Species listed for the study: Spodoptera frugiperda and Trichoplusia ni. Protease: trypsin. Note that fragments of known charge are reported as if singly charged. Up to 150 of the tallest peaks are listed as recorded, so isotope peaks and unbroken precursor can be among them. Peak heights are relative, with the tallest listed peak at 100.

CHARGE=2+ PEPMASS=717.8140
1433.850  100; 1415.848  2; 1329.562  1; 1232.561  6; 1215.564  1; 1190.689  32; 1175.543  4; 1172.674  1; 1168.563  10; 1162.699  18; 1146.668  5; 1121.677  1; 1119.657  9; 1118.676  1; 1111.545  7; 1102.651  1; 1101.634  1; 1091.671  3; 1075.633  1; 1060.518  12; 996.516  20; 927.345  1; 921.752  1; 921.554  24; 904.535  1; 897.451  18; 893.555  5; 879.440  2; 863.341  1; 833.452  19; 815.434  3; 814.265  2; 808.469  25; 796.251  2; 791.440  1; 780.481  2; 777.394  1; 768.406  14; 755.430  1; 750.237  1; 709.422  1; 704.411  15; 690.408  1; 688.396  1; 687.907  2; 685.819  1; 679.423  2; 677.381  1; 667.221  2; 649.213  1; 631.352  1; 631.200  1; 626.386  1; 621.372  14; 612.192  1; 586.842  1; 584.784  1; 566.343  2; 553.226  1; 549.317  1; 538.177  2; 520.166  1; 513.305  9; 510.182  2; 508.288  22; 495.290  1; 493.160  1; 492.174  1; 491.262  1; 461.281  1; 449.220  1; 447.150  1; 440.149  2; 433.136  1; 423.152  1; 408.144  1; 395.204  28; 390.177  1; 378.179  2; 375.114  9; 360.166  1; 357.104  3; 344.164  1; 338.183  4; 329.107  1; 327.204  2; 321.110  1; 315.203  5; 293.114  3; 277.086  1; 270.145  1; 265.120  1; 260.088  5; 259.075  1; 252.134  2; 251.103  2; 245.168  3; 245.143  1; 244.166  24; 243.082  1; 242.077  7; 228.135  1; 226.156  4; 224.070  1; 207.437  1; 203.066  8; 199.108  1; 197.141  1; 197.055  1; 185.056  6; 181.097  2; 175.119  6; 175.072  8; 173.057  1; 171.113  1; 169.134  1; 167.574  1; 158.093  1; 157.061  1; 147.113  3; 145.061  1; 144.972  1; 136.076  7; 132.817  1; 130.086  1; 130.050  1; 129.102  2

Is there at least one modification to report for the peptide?
Yes, this peptide has oxidation on M7.

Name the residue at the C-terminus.
It is arginine (R).

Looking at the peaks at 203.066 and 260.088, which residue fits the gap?
A difference of 57.022 is observed; it matches glycine (G), residue mass 57.021.

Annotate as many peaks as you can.
175.119 y1 +R; 338.183 y2 +Y; 395.204 y3 +G; 508.288 y4 +L; 621.372 y5 +I; 768.406 y6 +M[Oxidation]; 897.451 y7 +E; 1060.518 y8 +Y; 1175.543 y9 +D; 1232.561 y10 +G; 203.066 b2 +DS; 260.088 b3 +G; 375.114 b4 +D; 538.177 b5 +Y; 667.221 b6 +E; 927.345 b8 +M[Oxidation]I; 158.093 y1-NH3; 378.179 y3-NH3; 491.262 y4-NH3; 704.411 y6-CH4SO; 833.452 y7-CH4SO; 879.440 y7-H2O; 996.516 y8-CH4SO; 1111.545 y9-CH4SO; 1168.563 y10-CH4SO; 185.056 b2-H2O; 242.077 b3-H2O; 357.104 b4-H2O; 520.166 b5-H2O; 649.213 b6-H2O; 796.251 b7-H2O; 863.341 b8-CH4SO; 175.072 a2; 510.182 a5; 685.819 parent-CH4SO²⁺; 423.152 internal SGDY; 440.149 internal YEM[Oxidation]; 136.076 immonium Y; 243.082 b3-H2O+i

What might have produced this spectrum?
DSGDYEM[Oxidation]ILGYR - 99%

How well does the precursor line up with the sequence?
The theoretical value, m/z 717.8139, yields a relative error of +0.1 ppm.